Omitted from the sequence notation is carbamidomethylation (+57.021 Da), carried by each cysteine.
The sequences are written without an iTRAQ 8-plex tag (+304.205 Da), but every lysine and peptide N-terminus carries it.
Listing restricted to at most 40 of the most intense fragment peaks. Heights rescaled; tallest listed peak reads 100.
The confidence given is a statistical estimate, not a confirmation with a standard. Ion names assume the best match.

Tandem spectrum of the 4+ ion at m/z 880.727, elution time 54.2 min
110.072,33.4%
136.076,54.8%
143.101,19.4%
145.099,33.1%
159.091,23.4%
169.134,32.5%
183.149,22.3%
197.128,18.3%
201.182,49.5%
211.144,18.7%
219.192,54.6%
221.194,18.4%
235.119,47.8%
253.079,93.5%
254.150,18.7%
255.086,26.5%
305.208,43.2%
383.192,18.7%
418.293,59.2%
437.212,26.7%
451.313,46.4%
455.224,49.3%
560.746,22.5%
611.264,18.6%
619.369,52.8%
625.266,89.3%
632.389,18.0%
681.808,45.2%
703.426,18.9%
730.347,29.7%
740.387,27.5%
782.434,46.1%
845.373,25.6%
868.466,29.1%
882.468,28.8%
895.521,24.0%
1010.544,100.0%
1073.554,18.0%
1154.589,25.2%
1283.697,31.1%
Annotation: {"455.224": "y4+", "730.347": "y7+ +GFA", "845.373": "y8+ +D", "1154.589": "y11+ +PIV", "418.293": "b1+ +L", "619.369": "b3+ +SN", "782.434": "b4+ +Y", "895.521": "b5+ +L", "1010.544": "b6+ +D", "437.212": "y4-H2O+", "254.150": "int PVG", "383.192": "int PVGE", "110.072": "imm H", "136.076": "imm Y", "159.091": "imm W"}
Possible identities:
1) LSNYLDPVGELQWNKPIVDGFAPHTT (high, 90%)
Elemental formula: C148[13C]14H247N39[15N]2O46
Theoretical neutral mass: 3518.8659 Da
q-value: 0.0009

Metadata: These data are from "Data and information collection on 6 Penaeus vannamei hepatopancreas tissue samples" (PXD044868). Species: Penaeus vannamei. The sample: material: hepatopancreas; treatment: white spot syndrome virus infection; time: 12 h post infection. The protein sample was treated with trypsin for digestion. The instrument used was Q Exactive HF.